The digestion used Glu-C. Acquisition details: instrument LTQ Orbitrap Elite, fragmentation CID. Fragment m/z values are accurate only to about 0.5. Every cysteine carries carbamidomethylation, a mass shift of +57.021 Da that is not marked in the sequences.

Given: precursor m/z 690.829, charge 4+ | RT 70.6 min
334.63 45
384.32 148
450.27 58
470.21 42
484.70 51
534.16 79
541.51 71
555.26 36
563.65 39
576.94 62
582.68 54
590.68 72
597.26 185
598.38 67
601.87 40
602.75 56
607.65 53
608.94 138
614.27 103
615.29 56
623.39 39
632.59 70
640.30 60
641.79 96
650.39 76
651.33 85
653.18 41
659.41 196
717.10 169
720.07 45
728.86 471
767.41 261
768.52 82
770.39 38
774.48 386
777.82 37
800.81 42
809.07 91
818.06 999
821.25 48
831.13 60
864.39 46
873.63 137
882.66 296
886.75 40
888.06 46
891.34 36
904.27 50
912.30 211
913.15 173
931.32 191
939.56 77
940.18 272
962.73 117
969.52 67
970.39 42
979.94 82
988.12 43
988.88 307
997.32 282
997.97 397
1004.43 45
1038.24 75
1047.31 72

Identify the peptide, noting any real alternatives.
HQALFAVDDESDDDASTLATSKQKPA
Confidence: 0.99

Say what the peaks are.
384.32	b7^2
450.27	b4
597.26	b5
598.38	b5 13C
651.33	b6-NH3
659.41	y13^2
717.10	y14^2
767.41	b7
768.52	b7 13C
774.48	y15^2
809.07	y16-H2O^2 or y23^3
818.06	y16^2
864.39	b8-H2O
873.63	y17-H2O^2
882.66	y17^2 or b8
940.18	y18^2
997.32	b9 or y19^2

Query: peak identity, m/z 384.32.
Assignment for m/z 384.32: b7^2, i.e. the first 7 residues (HQALFAV), charge 2+.